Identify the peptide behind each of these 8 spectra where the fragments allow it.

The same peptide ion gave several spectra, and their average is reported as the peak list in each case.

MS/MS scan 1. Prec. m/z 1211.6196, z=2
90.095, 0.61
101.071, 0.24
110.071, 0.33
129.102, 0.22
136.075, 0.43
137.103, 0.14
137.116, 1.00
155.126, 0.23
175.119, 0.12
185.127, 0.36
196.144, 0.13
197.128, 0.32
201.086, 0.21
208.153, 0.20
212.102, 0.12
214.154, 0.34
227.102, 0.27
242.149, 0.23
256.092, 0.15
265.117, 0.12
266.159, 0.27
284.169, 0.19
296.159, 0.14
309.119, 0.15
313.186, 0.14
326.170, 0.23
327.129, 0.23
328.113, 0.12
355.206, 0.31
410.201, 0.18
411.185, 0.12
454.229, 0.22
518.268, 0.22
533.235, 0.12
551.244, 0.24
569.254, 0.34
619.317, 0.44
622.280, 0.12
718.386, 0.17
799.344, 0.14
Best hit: QLADGTAK[+8.0142]PEVQDETLVTYAEK[+8.0142]
Assignment confidence: 90%
Other candidates: n/a
Peak assignments: y1-H2O+ 137.116; y5+ 619.317; imm Y 136.075; LA internal 185.127; b6-NH3+ 569.254; a2+ 214.154; y3+ 355.206; y2-H2O+ 266.159; PE internal 227.102; a1+ 101.071; PEV internal 326.170; y1+ 155.126; b2+ 242.149; y4+ 518.268; PEVQ internal 454.229; AE internal 201.086; AK[+8.0142] internal 208.153; y2+ 284.169; b4-H2O+ 410.201; y6+ 718.386; b3+ 313.186; b3-NH3+ 296.159; b4-NH3+ 411.185; TY internal 265.117

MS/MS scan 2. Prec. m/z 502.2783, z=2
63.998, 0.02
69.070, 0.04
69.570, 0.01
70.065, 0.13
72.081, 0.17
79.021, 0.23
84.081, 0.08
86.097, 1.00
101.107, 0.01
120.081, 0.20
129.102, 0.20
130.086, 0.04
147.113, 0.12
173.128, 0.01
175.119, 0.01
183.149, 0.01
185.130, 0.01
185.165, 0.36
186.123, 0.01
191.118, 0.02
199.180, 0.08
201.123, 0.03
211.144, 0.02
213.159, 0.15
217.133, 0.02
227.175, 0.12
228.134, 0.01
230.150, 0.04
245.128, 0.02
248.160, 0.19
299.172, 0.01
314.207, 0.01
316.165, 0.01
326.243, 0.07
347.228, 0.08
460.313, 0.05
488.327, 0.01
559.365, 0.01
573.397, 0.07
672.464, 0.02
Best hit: LVLC[+57.0215]EEIK
Assignment confidence: 90%
Other candidates: n/a
Peak assignments: imm L/I 86.097; a2+ 185.165; y1-H2O+ 129.102; imm V 72.081; b2+ 213.159; y1+ 147.113; imm K-NH3 84.081; b3+ 326.243; y1-NH3+ 130.086; imm K 101.107

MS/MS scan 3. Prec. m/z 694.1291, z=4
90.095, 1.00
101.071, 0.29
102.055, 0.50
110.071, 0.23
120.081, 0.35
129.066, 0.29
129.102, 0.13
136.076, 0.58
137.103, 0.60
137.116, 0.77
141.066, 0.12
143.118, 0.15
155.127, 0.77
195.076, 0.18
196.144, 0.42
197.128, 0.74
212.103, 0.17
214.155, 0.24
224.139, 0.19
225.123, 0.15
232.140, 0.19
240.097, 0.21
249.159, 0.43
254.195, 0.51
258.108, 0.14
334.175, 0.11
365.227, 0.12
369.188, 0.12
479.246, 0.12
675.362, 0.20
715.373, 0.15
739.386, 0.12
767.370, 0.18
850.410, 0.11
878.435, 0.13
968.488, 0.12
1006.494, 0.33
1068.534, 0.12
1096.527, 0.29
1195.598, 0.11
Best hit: GATVLPHGTGRSVRVAVFTQGANAEAAK[+8.0142]
Assignment confidence: 60%
Other candidates: n/a
Peak assignments: y1-H2O+ 137.116; y1+ 155.127; imm E 102.055; imm F 120.081; a2+ 101.071; b2+ 129.066; imm H 110.071; b3-H2O+ 212.103; b8-H2O+ 715.373; y10+ 968.488; y8+ 739.386; y9-NH3+ 850.410

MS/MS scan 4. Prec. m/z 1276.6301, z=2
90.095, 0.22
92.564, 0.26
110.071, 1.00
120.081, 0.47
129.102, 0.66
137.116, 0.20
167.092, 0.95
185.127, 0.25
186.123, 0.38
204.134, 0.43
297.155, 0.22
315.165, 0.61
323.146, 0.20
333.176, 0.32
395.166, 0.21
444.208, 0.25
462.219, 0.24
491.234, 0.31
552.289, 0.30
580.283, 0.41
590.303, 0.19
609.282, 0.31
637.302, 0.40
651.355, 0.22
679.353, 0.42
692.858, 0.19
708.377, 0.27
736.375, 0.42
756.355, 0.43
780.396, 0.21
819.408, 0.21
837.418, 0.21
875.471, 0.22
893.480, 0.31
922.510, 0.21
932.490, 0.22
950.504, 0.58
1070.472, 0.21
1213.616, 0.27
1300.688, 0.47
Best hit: GKEQHVT[+57.0215]IPAHQVNAEFFEEGK
Assignment confidence: 99%
Other candidates: n/a
Peak assignments: imm H 110.071; y1-H2O+ 129.102; b3+ 315.165; b8+ 950.504; imm F 120.081; y2+ 204.134; y6+ 756.355; b6+ 679.353; b5+ 580.283; b2+ 186.123; y3+ 333.176; y5+ 609.282; a5+ 552.289; y4-H2O+ 444.208; y4+ 462.219; a6+ 651.355; b8-H2O+ 932.490; b3-H2O+ 297.155; y9+ 1070.472; EQH internal 395.166; b7+ 837.418; b7-H2O+ 819.408; a8+ 922.510

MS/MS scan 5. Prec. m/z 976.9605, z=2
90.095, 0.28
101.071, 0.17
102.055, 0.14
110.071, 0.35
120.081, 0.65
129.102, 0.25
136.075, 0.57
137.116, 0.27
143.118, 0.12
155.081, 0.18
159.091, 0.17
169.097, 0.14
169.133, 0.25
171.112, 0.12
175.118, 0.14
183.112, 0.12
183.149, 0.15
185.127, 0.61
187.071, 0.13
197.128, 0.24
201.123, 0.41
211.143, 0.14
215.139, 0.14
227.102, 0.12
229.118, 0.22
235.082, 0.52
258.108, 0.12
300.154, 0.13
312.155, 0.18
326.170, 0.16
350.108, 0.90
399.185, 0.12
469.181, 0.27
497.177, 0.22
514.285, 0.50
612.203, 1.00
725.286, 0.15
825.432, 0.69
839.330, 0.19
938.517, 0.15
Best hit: HNDFDLNWIPVDSIER[-17.0265]
Assignment confidence: 60%
Other candidates: n/a
Peak assignments: b5-NH3+ 612.203; b3-NH3+ 350.108; imm F 120.081; b2-NH3+ 235.082; imm H 110.071; b4-NH3+ 497.177; b7-NH3+ 839.330; PVD internal 312.155; imm W 159.091; b6-NH3+ 725.286; imm E 102.055; PVDS internal 399.185

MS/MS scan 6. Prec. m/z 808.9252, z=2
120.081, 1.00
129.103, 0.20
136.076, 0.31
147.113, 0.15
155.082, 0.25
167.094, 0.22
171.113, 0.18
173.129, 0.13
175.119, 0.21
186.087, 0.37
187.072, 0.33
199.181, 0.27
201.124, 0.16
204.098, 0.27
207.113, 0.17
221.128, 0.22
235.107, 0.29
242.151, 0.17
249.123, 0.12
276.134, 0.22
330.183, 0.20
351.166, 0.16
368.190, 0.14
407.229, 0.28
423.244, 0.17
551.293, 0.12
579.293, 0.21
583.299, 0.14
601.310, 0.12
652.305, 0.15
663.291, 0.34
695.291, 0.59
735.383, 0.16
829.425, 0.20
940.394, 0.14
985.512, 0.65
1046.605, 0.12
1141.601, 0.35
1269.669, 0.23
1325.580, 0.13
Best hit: FSLGAGVGVVEH[+57.0215]PYK
Assignment confidence: 99%
Other candidates: n/a
Peak assignments: imm F 120.081; y8+ 985.512; GAG internal 186.087; y10+ 1141.601; imm Y 136.076; b2+ 235.107; y3+ 407.229; y12+ 1269.669; y1-H2O+ 129.103; y6+ 829.425; b3-H2O+ 330.183; LG internal 171.113; LGA internal 242.151; a2+ 207.113; y14++ 735.383; SL internal 201.124; y1+ 147.113; y4-H2O+ 583.299; SL-CO internal 173.129; y4+ 601.310

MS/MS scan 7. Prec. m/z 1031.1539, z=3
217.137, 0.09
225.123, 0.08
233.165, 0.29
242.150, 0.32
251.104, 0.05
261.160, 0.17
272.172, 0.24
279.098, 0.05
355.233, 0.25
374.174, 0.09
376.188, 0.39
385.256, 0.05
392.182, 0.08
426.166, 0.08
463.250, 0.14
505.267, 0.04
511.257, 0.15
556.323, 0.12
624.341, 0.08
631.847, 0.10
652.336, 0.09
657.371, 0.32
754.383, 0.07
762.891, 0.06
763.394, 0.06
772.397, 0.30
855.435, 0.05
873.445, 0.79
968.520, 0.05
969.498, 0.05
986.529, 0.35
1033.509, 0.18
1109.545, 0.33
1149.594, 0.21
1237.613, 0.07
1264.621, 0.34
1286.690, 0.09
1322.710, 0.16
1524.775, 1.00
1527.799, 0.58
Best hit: RHAQEEM[+15.9949]THM[+15.9949]QRLFDYLTDTGNLPR
Assignment confidence: 85%
Other candidates: n/a
Peak assignments: y13+ 1524.775; y8+ 873.445; LFD internal 376.188; y9+ 986.529; y11+ 1264.621; y6+ 657.371; y7+ 772.397; LF-CO internal 233.165; y2+ 272.172; y10+ 1149.594; LF internal 261.160; y5+ 556.323; DYL internal 392.182; FDY internal 426.166; y7-H2O+ 754.383; y13++ 13C 763.394; y13++ 762.891; DY internal 279.098; y3+ 385.256; y9-H2O+ 968.520; y9-NH3+ 969.498; DY-CO internal 251.104; y8-H2O+ 855.435

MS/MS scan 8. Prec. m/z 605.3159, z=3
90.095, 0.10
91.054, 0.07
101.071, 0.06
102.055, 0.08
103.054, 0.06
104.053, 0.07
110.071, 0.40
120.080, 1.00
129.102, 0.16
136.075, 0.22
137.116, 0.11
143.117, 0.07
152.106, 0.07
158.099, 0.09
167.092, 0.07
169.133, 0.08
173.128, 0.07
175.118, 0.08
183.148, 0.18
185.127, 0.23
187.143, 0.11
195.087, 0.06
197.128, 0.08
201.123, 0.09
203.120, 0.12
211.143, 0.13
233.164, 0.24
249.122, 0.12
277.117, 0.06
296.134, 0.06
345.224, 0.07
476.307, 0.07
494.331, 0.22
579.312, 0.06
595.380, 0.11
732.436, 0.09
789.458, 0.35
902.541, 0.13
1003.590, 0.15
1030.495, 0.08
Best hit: IFEDN[+0.9840]SLTIGHTPLVR[+0.9840]
Assignment confidence: 60%
Other candidates: ETHEEYALSRPRGLR (prob. 10%)
Peak assignments for the leading candidate: imm F 120.080; imm H 110.071; a2+ 233.164; imm E 102.055; GHT internal 296.134

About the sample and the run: The sample material stems from Escherichia coli. Fragmentation method: HCD.